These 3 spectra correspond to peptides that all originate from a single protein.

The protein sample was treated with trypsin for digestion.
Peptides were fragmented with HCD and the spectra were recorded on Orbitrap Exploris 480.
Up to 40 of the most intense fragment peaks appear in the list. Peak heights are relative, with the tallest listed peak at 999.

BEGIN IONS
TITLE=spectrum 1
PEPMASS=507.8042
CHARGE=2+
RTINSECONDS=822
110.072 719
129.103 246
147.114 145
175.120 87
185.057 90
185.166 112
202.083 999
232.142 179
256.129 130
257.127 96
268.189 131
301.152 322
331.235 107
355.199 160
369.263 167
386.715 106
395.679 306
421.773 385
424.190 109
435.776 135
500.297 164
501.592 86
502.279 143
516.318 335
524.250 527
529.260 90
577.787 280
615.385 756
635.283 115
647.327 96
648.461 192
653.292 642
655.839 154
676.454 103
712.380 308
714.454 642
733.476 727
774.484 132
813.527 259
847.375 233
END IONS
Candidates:
1. SNVVVGQAIK (confidence 99%)
Fragment ions:
- y1-H2O, 129.103
- y1, 147.114
- b2-NH3, 185.057
- b2, 202.083
- internal-GQA, 257.127
- b3, 301.152
- y3, 331.235
- y5, 516.318
- y6, 615.385
- y7, 714.454
- y8, 813.527
Looks chimeric with: VLRPPIGHEYEGR (3+), giving y1 175.120, y2 232.142, b3 369.263, y4 524.250, y5 653.292, b6 676.454, b7 733.476, y7 847.375

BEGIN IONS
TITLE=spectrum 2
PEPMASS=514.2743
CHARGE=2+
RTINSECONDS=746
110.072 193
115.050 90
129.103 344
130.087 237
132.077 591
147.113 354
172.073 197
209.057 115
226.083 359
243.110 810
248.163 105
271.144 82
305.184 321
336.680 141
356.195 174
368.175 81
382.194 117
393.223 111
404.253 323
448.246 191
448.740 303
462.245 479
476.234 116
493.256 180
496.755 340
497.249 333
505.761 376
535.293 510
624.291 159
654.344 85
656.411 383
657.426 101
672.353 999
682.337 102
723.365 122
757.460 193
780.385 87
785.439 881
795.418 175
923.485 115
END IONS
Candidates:
1. NQLHMVGTK (confidence 99%)
Fragment ions:
- imm. H, 110.072
- y1-H2O, 129.103
- y1-NH3, 130.087
- y1, 147.113
- b2-NH3, 226.083
- b2, 243.110
- y2, 248.163
- y3, 305.184
- y6++, 336.680
- b3, 356.195
- internal-HMV, 368.175
- internal-LHM, 382.194
- y7++, 393.223
- y4, 404.253
- y8-H2O++, 448.246
- y8-NH3++, 448.740
- b4, 493.256
- prec-NH3++, 505.761
- y5, 535.293
- b5, 624.291
- y6-H2O, 654.344
- y6, 672.353
- b6, 723.365
- b7, 780.385
- y7, 785.439

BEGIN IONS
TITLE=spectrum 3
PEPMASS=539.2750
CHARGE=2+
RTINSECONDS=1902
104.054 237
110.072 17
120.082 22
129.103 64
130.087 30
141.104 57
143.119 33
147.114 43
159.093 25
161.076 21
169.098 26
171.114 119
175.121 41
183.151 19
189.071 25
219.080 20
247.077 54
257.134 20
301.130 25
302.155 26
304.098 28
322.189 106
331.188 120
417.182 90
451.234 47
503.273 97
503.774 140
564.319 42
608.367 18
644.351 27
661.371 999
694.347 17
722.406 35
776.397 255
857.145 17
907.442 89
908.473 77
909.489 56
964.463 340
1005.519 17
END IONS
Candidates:
1. LGMDPLEFR (confidence 99%)
Fragment ions:
- imm. M, 104.054
- imm. F, 120.082
- a2, 143.119
- internal-GM-CO, 161.076
- b2, 171.114
- y1, 175.121
- internal-GM, 189.071
- internal-MD-CO, 219.080
- internal-MD, 247.077
- b3, 302.155
- internal-GMD, 304.098
- y2, 322.189
- y5++, 331.188
- b4, 417.182
- y3, 451.234
- y4, 564.319
- y5-NH3, 644.351
- y5, 661.371
- y6, 776.397
- y7, 907.442
- y8, 964.463

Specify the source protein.
Aldehyde oxidoreductase (C3Y92_17455, A0A4P6HNU9, Solidesulfovibrio carbinolicus).

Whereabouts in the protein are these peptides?
NQLHMVGTK (29-37), LGMDPLEFR (557-565), SNVVVGQAIK (702-711).

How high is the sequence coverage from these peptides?
A total of 28 of 910 residues (3%).